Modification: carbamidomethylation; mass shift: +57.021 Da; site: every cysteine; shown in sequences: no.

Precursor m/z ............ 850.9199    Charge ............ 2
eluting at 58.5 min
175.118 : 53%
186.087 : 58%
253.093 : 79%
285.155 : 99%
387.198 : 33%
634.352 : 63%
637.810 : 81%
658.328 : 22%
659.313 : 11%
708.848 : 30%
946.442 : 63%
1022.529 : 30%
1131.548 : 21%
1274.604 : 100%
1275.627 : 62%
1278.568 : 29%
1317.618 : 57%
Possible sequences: {"GQVVGEGKGGNPYAPDR": "90%"}
Mods: none
Calculated monoisotopic mass: 1699.8278 Da
Mass error: -1.5 ppm
Share of listed intensity explained: 48%
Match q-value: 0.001
Protein match: Gluconate 2-dehydrogenase flavoprotein subunit (PP_3383, Q88HH5)
Location: 171-187
Taxon: Pseudomonas putida
Precursor neutral mass: 1699.825 Da
Interpreted peaks: b3 (285.16) | y9 (946.44) | b2 (186.09) | y13 (1317.62) | y1 (175.12) | y3 (387.20) | y14++ (708.85) | y11 (1131.55) | y13++ (659.31)

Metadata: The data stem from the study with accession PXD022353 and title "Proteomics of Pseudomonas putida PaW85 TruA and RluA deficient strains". The sample was obtained from Pseudomonas putida KT2440. Conditions of this sample: strain: PaW85 (KT2440 isogenic); material: whole cells; genotype: truA deletion; medium: M9 glucose + casamino acids; time: mid-log phase. Peptides were produced with trypsin as the protease. The instrument was LTQ Orbitrap XL.